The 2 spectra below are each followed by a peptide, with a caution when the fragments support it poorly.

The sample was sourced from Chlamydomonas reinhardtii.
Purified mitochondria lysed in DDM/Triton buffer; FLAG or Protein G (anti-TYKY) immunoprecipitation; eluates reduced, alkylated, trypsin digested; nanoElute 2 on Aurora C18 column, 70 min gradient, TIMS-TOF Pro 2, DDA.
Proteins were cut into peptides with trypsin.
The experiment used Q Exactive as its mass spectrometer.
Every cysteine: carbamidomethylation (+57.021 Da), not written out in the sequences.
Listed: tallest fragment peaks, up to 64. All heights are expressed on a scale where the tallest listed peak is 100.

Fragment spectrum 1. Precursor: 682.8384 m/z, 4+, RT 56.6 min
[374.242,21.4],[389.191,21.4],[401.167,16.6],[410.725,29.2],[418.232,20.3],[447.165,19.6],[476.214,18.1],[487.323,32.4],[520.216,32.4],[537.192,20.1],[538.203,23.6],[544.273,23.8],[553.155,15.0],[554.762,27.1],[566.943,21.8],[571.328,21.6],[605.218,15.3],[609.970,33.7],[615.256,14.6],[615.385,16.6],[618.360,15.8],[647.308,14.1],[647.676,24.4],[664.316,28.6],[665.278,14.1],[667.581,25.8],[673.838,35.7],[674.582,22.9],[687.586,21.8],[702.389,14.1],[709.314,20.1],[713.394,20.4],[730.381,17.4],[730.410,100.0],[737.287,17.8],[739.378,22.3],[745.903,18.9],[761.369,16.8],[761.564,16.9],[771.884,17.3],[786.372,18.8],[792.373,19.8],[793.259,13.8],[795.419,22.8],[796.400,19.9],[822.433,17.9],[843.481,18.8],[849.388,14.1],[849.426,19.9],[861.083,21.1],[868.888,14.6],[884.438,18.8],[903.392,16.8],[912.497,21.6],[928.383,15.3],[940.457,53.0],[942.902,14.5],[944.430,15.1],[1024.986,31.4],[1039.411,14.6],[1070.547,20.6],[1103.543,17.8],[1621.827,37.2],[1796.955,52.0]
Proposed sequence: MKELLSM(ox)EEMN(deam)TKDTSLDQLLNK
Confidence: 80%
Next best: MKELLSM(ox)EEMNTKDTSLDQLLNK picked at isotope +1 (10%)
Interpreted peaks under the best match:
[374.242,21.4] = y3,[389.191,21.4] = b3,[401.167,16.6] = unknown,[410.725,29.2] = unknown,[418.232,20.3] = unknown,[447.165,19.6] = unknown,[476.214,18.1] = unknown,[487.323,32.4] = y4,[520.216,32.4] = unknown,[537.192,20.1] = unknown,[538.203,23.6] = unknown,[544.273,23.8] = unknown,[553.155,15.0] = unknown,[554.762,27.1] = unknown,[566.943,21.8] = unknown,[571.328,21.6] = unknown,[605.218,15.3] = unknown,[609.970,33.7] = unknown,[615.256,14.6] = unknown,[615.385,16.6] = y5,[618.360,15.8] = unknown,[647.308,14.1] = unknown,[647.676,24.4] = unknown,[664.316,28.6] = unknown,[665.278,14.1] = unknown,[667.581,25.8] = unknown,[673.838,35.7] = unknown,[674.582,22.9] = unknown,[687.586,21.8] = unknown,[702.389,14.1] = b6,[709.314,20.1] = unknown,[713.394,20.4] = y6-NH3,[730.381,17.4] = unknown,[730.410,100.0] = y6,[737.287,17.8] = unknown,[739.378,22.3] = unknown,[745.903,18.9] = y13++,[761.369,16.8] = unknown,[761.564,16.9] = unknown,[771.884,17.3] = unknown,[786.372,18.8] = unknown,[792.373,19.8] = unknown,[793.259,13.8] = unknown,[795.419,22.8] = unknown,[796.400,19.9] = unknown,[822.433,17.9] = unknown,[843.481,18.8] = y7,[849.388,14.1] = b14++,[849.426,19.9] = b7,[861.083,21.1] = unknown,[868.888,14.6] = unknown,[884.438,18.8] = unknown,[903.392,16.8] = unknown,[912.497,21.6] = y8-H2O,[928.383,15.3] = unknown,[940.457,53.0] = y16++,[942.902,14.5] = unknown,[944.430,15.1] = unknown,[1024.986,31.4] = unknown,[1039.411,14.6] = unknown,[1070.547,20.6] = unknown,[1103.543,17.8] = unknown,[1621.827,37.2] = y14,[1796.955,52.0] = unknown

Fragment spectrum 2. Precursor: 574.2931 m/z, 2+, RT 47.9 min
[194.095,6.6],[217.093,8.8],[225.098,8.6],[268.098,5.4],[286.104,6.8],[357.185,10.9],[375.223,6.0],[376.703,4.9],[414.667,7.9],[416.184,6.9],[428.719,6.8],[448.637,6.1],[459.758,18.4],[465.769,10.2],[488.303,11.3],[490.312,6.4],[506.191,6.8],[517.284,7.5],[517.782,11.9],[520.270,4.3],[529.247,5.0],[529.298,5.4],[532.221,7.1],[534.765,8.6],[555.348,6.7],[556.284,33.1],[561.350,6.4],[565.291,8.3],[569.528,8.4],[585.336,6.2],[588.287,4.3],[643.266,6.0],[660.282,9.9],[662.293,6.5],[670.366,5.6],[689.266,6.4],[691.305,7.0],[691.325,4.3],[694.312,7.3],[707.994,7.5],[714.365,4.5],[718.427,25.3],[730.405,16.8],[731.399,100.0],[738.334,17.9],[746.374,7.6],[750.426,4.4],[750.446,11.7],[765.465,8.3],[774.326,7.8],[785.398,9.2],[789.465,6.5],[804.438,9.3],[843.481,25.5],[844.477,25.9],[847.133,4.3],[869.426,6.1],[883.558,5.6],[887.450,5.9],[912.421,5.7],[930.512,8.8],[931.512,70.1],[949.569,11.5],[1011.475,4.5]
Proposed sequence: DTSLDQLLN(deam)K
Confidence: 98%
Interpreted peaks:
[194.095,6.6] = unknown,[217.093,8.8] = unknown,[225.098,8.6] = unknown,[268.098,5.4] = unknown,[286.104,6.8] = b3-H2O,[357.185,10.9] = unknown,[375.223,6.0] = y3,[376.703,4.9] = unknown,[414.667,7.9] = unknown,[416.184,6.9] = unknown,[428.719,6.8] = unknown,[448.637,6.1] = unknown,[459.758,18.4] = unknown,[465.769,10.2] = unknown,[488.303,11.3] = y4,[490.312,6.4] = unknown,[506.191,6.8] = unknown,[517.284,7.5] = unknown,[517.782,11.9] = unknown,[520.270,4.3] = unknown,[529.247,5.0] = unknown,[529.298,5.4] = unknown,[532.221,7.1] = b5,[534.765,8.6] = unknown,[555.348,6.7] = unknown,[556.284,33.1] = unknown,[561.350,6.4] = unknown,[565.291,8.3] = precursor-H2O++,[569.528,8.4] = unknown,[585.336,6.2] = unknown,[588.287,4.3] = unknown,[643.266,6.0] = b6-NH3,[660.282,9.9] = b6,[662.293,6.5] = unknown,[670.366,5.6] = unknown,[689.266,6.4] = unknown,[691.305,7.0] = unknown,[691.325,4.3] = unknown,[694.312,7.3] = unknown,[707.994,7.5] = unknown,[714.365,4.5] = y6-NH3,[718.427,25.3] = unknown,[730.405,16.8] = unknown,[731.399,100.0] = y6,[738.334,17.9] = unknown,[746.374,7.6] = unknown,[750.426,4.4] = unknown,[750.446,11.7] = unknown,[765.465,8.3] = unknown,[774.326,7.8] = unknown,[785.398,9.2] = unknown,[789.465,6.5] = unknown,[804.438,9.3] = unknown,[843.481,25.5] = unknown,[844.477,25.9] = y7,[847.133,4.3] = unknown,[869.426,6.1] = b8-NH3,[883.558,5.6] = unknown,[887.450,5.9] = unknown,[912.421,5.7] = unknown,[930.512,8.8] = unknown,[931.512,70.1] = y8,[949.569,11.5] = unknown,[1011.475,4.5] = unknown